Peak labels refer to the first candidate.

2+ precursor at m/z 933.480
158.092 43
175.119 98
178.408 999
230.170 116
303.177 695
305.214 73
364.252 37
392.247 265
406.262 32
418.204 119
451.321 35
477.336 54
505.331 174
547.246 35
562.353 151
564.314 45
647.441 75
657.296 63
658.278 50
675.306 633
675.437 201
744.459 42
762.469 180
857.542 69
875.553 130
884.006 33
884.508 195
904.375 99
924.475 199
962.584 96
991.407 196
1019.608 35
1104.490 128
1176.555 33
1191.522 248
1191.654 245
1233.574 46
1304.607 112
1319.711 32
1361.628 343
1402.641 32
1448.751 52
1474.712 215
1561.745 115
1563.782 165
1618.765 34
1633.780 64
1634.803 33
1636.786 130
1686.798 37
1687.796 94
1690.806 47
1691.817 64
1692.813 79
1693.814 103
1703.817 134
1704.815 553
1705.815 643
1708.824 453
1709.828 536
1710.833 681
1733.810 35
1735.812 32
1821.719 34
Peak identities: y1 +R = 175.119 | y3 +AG = 303.177 | y4 +D = 418.204 | y5 +E = 547.246 | y6 +Q = 675.306 | y9 +GGD = 904.375 | y10 +S = 991.407 | y11 +L = 1104.490 | y12 +S = 1191.522 | y13 +L = 1304.607 | y14 +G = 1361.628 | y15 +L = 1474.712 | b1 +[+304.2071]-S = 392.247 | b2 +L = 505.331 | b3 +G = 562.353 | b4 +L = 675.437 | b5 +S = 762.469 | b6 +L = 875.553 | b7 +S = 962.584 | b8 +G = 1019.608 | b10 +GD = 1191.654 | b11 +Q = 1319.711 | b12 +E = 1448.751 | b13 +D = 1563.782 | y1-NH3 = 158.092 | y6-H2O = 657.296 | y6-NH3 = 658.278 | b5-H2O = 744.459 | b6-H2O = 857.542 | a1 = 364.252 | a2 = 477.336 | a4 = 647.441 | parent-H2O++ = 924.475 | whole tag = 305.214
Plausible peptides:
- [+304.2071]-SLGLSLSGGDQEDAGR (secure)
PTMs: a TMTpro tag on the N-terminus; Molecular formula: C70[13C]7H129N21[15N]2O30; Protein's organism: Homo sapiens; Measured neutral mass: 1864.945 Da; Order taken from the database: G9-D10, A14-G15

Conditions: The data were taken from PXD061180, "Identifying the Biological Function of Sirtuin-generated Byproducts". Sample: Homo sapiens. Protein digestion was performed with trypsin. The fragmentation method was HCD, and the measurements were made on Orbitrap Fusion Lumos.